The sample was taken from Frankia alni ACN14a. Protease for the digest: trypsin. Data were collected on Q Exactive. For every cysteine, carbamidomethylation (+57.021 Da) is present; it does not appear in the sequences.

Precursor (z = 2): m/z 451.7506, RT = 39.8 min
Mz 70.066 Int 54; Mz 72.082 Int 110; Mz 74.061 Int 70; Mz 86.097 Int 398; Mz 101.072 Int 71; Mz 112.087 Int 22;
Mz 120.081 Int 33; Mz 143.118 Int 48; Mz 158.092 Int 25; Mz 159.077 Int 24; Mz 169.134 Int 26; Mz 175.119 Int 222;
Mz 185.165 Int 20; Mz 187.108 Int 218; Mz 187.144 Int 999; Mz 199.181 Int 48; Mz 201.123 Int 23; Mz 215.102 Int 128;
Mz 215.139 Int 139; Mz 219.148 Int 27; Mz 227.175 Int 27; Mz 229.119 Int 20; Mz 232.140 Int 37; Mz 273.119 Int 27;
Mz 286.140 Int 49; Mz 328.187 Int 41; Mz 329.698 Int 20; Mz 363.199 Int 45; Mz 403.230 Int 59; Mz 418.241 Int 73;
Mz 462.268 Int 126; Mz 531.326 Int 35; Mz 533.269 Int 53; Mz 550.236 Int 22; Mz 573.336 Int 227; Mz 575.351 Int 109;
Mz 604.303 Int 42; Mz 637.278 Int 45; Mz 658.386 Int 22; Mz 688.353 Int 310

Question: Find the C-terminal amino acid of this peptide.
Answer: The residue is arginine (R).

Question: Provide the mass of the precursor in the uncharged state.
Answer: The calculation (m/z − 1.00728) × 2 returns 901.487 Da.

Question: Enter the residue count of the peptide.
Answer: Residue count: 8.

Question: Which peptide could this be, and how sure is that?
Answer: TLDGLIDR, firm, 99%

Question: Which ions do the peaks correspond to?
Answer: 175.119 is y1+ +R, 403.230 is y3+ +ID, 573.336 is y5+ +GL, 215.139 is b2+ +TL, 158.092 is y1-NH3+, 273.119 is y2-NH3+, 74.061 is a1+, 187.144 is a2+, 199.181 is int LI-CO, 201.123 is int LD-CO, 227.175 is int LI, 229.119 is int LD, 286.140 is int LDG, 86.097 is imm. L/I, 112.087 is imm. R-NH3
Probable second peptide in the scan: DVLLVTSR, charge 2, m/z 451.77; its peaks: 215.102 is b2+, 328.187 is b3+, 363.199 is y3+, 462.268 is y4+, 575.351 is y5+